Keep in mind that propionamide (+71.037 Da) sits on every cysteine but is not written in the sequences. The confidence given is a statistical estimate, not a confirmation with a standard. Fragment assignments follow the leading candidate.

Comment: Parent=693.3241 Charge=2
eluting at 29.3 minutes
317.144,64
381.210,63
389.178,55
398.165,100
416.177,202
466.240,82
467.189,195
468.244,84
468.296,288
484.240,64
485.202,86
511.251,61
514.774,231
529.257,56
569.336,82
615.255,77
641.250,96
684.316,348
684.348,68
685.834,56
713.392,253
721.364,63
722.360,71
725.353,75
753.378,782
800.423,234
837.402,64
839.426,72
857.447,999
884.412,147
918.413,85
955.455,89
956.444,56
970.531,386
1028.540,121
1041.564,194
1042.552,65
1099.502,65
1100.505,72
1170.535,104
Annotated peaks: 381.210 -> y3, 468.244 -> y4, 753.378 -> y7, 884.412 -> y8, 955.455 -> y9, 1099.502 -> y11, 1170.535 -> y12, 918.413 -> b10, 485.202 -> b6-NH3, 615.255 -> b7-H2O, 684.316 -> p-H2O^2, 1100.505 -> y11 M+1
Top hit: QSAGSAMPTSSSFK
Estimated confidence: 0.99
Close rivals: none
Formula: C57H92N16O22S; Calculated mass: 1384.6293 Da; Matched intensity: 32%; Bond coverage: 7 of 13; Neutral mass: 1384.634 Da

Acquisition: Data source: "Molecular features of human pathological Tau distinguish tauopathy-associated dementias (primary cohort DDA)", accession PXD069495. Sample: Homo sapiens. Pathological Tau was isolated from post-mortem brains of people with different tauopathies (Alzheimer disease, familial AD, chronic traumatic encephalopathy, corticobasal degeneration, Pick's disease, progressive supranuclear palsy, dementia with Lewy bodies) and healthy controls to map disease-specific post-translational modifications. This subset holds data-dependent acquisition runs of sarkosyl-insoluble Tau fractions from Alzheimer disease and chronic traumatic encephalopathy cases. Conditions of this sample: material: cerebral cortex; clinical group: chronic traumatic encephalopathy; extract: sarkosyl-insoluble fraction. Proteins were digested with trypsin. Recorded on timsTOF Pro.